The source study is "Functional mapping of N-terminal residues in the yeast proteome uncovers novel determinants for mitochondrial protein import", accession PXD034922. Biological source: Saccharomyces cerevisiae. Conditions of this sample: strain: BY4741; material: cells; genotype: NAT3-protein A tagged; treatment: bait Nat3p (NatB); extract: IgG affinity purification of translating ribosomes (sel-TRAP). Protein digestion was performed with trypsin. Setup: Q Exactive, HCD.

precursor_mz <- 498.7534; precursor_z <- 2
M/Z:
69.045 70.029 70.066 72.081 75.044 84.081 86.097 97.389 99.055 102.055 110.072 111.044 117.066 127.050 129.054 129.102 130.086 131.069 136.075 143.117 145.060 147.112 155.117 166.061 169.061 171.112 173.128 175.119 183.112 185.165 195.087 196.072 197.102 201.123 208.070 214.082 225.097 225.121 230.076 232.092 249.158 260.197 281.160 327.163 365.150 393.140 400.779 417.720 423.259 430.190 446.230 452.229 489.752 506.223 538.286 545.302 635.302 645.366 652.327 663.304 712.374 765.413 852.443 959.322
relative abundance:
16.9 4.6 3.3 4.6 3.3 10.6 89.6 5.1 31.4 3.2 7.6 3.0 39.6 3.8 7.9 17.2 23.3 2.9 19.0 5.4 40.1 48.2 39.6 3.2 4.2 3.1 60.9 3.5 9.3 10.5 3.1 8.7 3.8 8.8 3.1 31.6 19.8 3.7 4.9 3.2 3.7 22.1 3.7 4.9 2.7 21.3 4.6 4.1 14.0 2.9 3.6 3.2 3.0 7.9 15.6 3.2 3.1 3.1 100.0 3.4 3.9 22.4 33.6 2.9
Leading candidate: GSSINDYIK
Estimated probability: 99%
PTMs: none | Chemical formula: C43H69N11O16 | Mass error: -0.1 ppm | Intensity explained: 73% | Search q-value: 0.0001 | Species: Saccharomyces cerevisiae | Precursor neutral mass: 995.492 Da
Assigned peaks:
ion	m/z
y1	147.112
y2	260.197
y3	423.259
y4	538.286
y5	652.327
y6	765.413
y7	852.443
b2	145.060
b3	232.092
y1-H2O	129.102
y1-NH3	130.086
y5-NH3	635.302
y7-H2O++	417.720
b2-H2O	127.050
b3-H2O	214.082
b4-H2O	327.163
a2	117.066
precursor-H2O++	489.752
int SI-CO	173.128
int SI-H2O	183.112
int SI	201.123
int ND	230.076
int NDY	393.140
int SIND	430.190
int INDY	506.223
K-NH3 immonium	84.081
L/I immonium	86.097
Y immonium	136.075